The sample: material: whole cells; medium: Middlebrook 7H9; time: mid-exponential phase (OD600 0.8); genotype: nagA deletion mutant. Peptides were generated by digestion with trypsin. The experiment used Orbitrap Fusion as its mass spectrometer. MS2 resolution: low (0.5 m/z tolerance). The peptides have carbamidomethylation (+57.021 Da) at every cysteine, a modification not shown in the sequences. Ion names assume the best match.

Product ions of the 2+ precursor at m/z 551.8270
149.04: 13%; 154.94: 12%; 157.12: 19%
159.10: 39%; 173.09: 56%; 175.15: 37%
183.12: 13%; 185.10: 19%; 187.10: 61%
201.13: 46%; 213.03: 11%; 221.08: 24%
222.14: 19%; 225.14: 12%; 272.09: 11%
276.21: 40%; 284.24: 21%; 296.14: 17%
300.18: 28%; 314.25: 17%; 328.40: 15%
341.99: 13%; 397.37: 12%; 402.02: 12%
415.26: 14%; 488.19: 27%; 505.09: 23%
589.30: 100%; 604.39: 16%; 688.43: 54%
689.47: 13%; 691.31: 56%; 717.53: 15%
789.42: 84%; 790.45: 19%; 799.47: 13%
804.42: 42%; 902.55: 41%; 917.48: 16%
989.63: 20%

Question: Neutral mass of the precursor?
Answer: Taking the proton mass 1.00728 off the m/z and then multiplying by 2 gives 1101.639 Da.

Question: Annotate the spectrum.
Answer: [(589.30, "y5"), (789.42, "y7"), (173.09, "a2"), (688.43, "y6"), (201.13, "b2"), (902.55, "y8"), (175.15, "y1"), (488.19, "y4"), (989.63, "y9"), (157.12, "y1-H2O"), (790.45, "y7 isotope"), (314.25, "b3"), (296.14, "b3-H2O"), (415.26, "b4"), (689.47, "y6 isotope"), (799.47, "b8"), (183.12, "b2-H2O"), (397.37, "b4-H2O")]

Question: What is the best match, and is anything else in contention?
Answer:
1. LSLTVTLAER | firm, 99%

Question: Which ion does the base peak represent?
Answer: The signal at m/z 589.30 corresponds to y5, namely the last 5 residues (TLAER), charge 1+.

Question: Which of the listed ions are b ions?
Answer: b2, b3, b4 and b8.